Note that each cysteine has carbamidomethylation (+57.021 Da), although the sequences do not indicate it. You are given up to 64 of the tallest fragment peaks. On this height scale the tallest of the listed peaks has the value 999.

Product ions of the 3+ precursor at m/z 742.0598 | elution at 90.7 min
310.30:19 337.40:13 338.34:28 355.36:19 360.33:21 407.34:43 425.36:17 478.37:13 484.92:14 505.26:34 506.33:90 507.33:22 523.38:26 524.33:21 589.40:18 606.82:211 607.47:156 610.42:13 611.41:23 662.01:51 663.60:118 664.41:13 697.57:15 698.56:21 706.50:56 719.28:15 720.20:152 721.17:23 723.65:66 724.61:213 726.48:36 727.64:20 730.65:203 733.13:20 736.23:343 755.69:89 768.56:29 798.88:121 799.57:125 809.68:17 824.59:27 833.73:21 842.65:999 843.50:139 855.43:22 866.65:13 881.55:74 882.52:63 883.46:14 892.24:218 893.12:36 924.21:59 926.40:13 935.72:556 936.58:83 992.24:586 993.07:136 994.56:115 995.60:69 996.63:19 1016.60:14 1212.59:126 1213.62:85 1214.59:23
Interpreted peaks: y3 360.33, y6 726.48, y7 855.43, y10 1212.59, y10(2+) 606.82, y11(2+) 663.60, y12(2+) 720.20, y13(2+) 755.69, y14(2+) 798.88, y15(2+) 842.65, y16(2+) 892.24, y17(2+) 935.72, y18(2+) 992.24, b3-17 338.34, b5-18 523.38, b6-17 611.41, b8-18 768.56, b9-18 881.55, b10-18 994.56, p-18(3+) 736.23, y6+i 727.64, y10+i 1213.62
Top candidate: QLISVSSALIPFLEHNDANR
Conf.: 99%
Mods: none | Formula: C98H158N28O31 | Precursor error: -3.2 ppm | Bonds covered: 12 of 19 | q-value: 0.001 | Precursor neutral mass: 2223.158 Da | Order not shown by the fragments: Q1-L2, P11-L13, H15-D17, A18-R20

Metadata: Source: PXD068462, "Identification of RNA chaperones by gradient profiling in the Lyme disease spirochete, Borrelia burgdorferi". The sample derives from Borreliella burgdorferi. Gradient profiling of Borrelia burgdorferi lysate on a glycerol gradient to find RNA-binding proteins that co-sediment with small RNAs and nascent mRNAs. Proteins in each gradient fraction of one lysate were identified by label-free LC-MS/MS; candidate proteins were then tested for RNA chaperone activity in vitro. Experimental condition: run type: fraction series; strain: B31-5A4; material: cell lysate; medium: BSK-II medium; extract: glycerol gradient 10-40% fraction; fraction: fraction 7. Cleavage enzyme: trypsin. Data were collected with CID fragmentation on LTQ Orbitrap Velos. Low-resolution MS/MS; allow 0.5 m/z on fragment masses.